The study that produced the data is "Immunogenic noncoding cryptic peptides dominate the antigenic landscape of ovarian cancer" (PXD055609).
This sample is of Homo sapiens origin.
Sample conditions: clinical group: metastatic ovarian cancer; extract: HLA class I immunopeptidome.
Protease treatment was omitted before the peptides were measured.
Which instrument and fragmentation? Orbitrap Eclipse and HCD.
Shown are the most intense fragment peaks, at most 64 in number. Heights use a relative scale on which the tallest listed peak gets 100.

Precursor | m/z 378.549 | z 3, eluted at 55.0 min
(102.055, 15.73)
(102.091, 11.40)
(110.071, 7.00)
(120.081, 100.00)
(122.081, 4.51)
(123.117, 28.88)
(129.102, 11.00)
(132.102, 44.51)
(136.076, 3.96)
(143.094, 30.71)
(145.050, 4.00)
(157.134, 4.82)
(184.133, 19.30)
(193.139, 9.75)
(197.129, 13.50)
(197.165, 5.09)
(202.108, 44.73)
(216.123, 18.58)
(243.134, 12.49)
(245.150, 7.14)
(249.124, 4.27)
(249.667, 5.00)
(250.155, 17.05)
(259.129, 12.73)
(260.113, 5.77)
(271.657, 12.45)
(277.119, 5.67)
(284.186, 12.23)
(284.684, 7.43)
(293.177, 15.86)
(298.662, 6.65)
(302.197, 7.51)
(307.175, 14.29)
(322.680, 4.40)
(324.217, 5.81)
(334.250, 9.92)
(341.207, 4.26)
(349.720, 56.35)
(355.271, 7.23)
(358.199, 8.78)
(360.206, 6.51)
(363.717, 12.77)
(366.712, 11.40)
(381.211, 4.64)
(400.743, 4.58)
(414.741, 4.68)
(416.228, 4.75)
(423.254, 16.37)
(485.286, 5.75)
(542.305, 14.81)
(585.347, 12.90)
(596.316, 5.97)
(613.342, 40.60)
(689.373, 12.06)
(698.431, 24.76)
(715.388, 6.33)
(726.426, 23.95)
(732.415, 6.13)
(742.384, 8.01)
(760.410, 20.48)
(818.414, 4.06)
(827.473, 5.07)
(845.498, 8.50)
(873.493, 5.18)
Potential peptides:
- KRQEAIFEL, 99%
Modified residues: none
Molecular formula: C51H84N14O15
Calculated mass: 1132.6241 Da
Bonds covered: 5 of 8
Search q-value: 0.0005
Explained peaks: 102.055 imm E, 120.081 imm F, 132.102 y1, 243.134 y2-H2O, 271.657 b4^2, 298.662 b5-NH3^2, 307.175 b5^2, 363.717 b6^2, 542.305 b4, 585.347 a5, 596.316 b5-NH3, 613.342 b5, 698.431 a6, 726.426 b6, 845.498 a7, 873.493 b7